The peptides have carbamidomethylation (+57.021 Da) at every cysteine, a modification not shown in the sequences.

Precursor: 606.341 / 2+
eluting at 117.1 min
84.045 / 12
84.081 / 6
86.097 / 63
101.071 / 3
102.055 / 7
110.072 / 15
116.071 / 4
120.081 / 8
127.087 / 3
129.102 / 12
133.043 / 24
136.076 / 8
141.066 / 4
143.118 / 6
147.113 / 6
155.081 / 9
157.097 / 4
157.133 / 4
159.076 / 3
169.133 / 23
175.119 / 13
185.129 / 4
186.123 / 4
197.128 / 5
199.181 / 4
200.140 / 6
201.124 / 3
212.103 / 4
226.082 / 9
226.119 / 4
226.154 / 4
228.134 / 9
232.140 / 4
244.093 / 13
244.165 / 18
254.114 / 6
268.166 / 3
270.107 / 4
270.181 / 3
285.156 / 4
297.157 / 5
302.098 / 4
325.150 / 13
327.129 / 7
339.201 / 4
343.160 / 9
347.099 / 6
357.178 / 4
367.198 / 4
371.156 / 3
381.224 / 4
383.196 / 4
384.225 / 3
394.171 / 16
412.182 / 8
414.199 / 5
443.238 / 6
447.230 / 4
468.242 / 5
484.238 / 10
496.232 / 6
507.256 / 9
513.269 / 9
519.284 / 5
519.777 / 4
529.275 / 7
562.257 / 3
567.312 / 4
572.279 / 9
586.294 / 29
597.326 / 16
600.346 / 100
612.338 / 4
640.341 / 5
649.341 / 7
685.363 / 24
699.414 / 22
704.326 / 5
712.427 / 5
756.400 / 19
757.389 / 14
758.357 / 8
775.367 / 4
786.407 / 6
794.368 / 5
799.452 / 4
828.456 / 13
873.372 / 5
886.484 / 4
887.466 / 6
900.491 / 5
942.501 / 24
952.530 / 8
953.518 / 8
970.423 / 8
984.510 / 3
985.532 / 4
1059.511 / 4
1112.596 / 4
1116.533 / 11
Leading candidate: VGINEVPSGLAR [99%]
Chemical formula: C52H90N16O17; Calculated monoisotopic mass: 1210.6670 Da; Bonds covered: 7 of 11; Observed mass: 1210.667 Da; Peptide ends: one end was not made by the enzyme; Residues the ladder does not order: P7-A11
Ion assignments: Imm-E-H2O 84.045, Imm-L/I 86.097, Imm-E 102.055, a2 129.102, b2 157.097, y1 175.119, b3 270.181, internal GIN 285.156, internal NEV-H2O 325.150, internal NEV 343.160, internal INE 357.178, b4-NH3 367.198, b4 384.225, internal GINE 414.199, b5 513.269, y10-NH3²⁺ 519.777, y6 600.346, b6 612.338, y7 699.414, y8 828.456, y9 942.501, y11 1112.596

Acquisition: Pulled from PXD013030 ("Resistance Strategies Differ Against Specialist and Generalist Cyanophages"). Peptides were generated by digestion with trypsin. Spectra from Q Exactive, fragmentation method HCD.